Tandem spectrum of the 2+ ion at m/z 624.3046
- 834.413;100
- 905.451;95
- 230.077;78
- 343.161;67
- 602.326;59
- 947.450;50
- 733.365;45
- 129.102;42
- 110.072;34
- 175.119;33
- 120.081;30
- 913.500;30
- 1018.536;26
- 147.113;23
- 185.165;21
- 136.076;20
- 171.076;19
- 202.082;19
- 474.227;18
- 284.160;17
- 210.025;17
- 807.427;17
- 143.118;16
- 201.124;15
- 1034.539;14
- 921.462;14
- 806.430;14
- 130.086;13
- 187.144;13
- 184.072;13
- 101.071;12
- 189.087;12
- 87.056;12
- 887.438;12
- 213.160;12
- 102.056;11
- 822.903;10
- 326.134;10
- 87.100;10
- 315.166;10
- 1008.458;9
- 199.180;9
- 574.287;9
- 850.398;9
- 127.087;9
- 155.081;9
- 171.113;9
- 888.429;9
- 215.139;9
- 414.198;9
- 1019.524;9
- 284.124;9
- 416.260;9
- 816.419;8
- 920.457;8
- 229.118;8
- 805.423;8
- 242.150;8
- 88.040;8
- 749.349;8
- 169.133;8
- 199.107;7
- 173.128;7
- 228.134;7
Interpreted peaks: 175.119 [y1]; 416.260 [y3]; 602.326 [y5]; 733.365 [y6]; 834.413 [y7]; 905.451 [y8]; 1018.536 [y9]; 230.077 [b2]; 343.161 [b3]; 414.198 [b4]; 887.438 [y8-H2O]; 888.429 [y8-NH3]; 326.134 [b3-NH3]; 87.056 [a1]; 202.082 [a2]; 315.166 [a3]; 201.124 [int. DL-CO]; 229.118 [int. DL]; 242.150 [int. QL]; 88.040 [immonium D]; 101.071 [immonium Q]; 102.056 [immonium E]
Best candidate: NDLATMGEQLR
Chance of being right: 0.99
Precursor mass error: -2.4 ppm
Matched intensity: 51%
Bond coverage: 7 of 10
Protein match: Laminin subunit alpha-3 (LAMA3, Q16787)
Protein positions: 1831-1841
Taxon: Homo sapiens
Measured neutral mass: 1246.595 Da
Order taken from the database: N1-D2, G7-E8, Q9-L10

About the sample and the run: Material from Homo sapiens was analysed. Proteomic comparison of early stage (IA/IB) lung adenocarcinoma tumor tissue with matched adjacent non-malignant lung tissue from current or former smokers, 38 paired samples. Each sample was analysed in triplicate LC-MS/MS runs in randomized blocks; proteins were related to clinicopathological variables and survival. Conditions of this sample: material: lung tissue; clinical group: adjacent non-malignant lung tissue; method: nanoLC-MS/MS, Q Exactive Plus, data-dependent, label-free. Note that fragmentation was by HCD.